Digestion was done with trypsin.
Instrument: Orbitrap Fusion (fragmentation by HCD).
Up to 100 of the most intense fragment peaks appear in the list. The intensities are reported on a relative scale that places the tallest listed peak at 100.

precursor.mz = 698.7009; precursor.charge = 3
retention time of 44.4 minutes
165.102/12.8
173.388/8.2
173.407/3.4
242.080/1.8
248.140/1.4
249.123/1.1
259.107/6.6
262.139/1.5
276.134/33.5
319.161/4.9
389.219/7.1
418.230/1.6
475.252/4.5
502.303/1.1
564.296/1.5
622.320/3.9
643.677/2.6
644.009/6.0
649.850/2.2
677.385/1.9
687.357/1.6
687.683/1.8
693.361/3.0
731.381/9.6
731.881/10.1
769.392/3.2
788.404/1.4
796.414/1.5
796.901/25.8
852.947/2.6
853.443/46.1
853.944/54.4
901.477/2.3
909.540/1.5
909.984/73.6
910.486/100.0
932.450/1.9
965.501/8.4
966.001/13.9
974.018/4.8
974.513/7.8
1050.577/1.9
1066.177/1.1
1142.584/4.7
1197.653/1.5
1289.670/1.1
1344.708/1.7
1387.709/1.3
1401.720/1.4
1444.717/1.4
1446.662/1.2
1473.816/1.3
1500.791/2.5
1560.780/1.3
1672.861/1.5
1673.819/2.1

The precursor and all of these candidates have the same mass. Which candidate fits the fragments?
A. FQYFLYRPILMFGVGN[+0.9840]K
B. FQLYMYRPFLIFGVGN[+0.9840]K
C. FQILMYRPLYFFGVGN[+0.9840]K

C; FQILMYRPLYFFGVGN[+0.9840]K.

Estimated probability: 0.99
Annotation:
248.140  a2
259.107  b2-NH3
262.139  y2
276.134  b2
319.161  y3
389.219  b3
418.230  y4
475.252  y5
502.303  b4
564.296  internal-LMYR
622.320  y6
649.850  y11^2
731.381  y12^2
731.881  y12^2 iso1
769.392  y7
796.414  b6
796.901  y13^2
853.443  y14^2
853.944  y14^2 iso1
901.477  y15-NH3^2
909.984  y15^2
910.486  y15^2 iso1
932.450  y8
974.018  y16^2
974.513  y16^2 iso1
1142.584  y10
1444.717  y12-NH3